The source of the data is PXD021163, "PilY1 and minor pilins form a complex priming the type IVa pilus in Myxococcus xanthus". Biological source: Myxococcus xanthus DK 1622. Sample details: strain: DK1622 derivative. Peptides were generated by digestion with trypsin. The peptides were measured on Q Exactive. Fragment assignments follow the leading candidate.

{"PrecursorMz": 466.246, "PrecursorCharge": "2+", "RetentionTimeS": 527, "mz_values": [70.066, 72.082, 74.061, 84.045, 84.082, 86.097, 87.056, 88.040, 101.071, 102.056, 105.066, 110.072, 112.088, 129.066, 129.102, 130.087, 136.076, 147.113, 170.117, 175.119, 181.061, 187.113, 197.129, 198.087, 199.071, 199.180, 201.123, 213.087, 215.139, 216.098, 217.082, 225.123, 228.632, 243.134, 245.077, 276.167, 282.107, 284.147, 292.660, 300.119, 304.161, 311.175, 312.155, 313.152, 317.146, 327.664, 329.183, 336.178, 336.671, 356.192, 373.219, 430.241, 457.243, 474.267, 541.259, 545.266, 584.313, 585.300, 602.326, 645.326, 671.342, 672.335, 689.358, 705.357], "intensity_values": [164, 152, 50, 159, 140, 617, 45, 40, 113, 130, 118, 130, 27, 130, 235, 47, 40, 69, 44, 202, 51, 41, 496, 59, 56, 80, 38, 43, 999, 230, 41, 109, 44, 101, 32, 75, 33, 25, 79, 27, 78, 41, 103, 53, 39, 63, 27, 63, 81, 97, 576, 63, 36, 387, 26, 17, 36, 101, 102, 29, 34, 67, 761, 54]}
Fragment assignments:
175.119 → y1 +R
276.167 → y2 +T
373.219 → y3 +P
474.267 → y4 +T
602.326 → y5 +Q
689.358 → y6 +S
243.134 → b2 +EI
356.192 → y3-NH3
228.632 → y4-H2O++
584.313 → y5-H2O
585.300 → y5-NH3
292.660 → y5-H2O++
671.342 → y6-H2O
672.335 → y6-NH3
336.178 → y6-H2O++
336.671 → y6-NH3++
225.123 → b2-H2O
312.155 → b3-H2O
541.259 → b5-H2O
102.056 → a1
215.139 → a2
457.243 → parent-H2O++
198.087 → int. SQ-H2O
201.123 → int. IS
216.098 → int. SQ
317.146 → int. SQT
329.183 → int. ISQ
70.066 → immonium P
74.061 → immonium T
84.045 → immonium E-H2O
86.097 → immonium L/I
101.071 → immonium Q
112.088 → immonium R-NH3
Assignment: EISQTPTR
ID confidence: confident, 99%
Next best: none in contention
Explained intensity: 70%
Cleavages seen: 6 of 7
Protein: Phosphomethylpyrimidine synthase (thiC, Q1D4L3)
Species: Myxococcus xanthus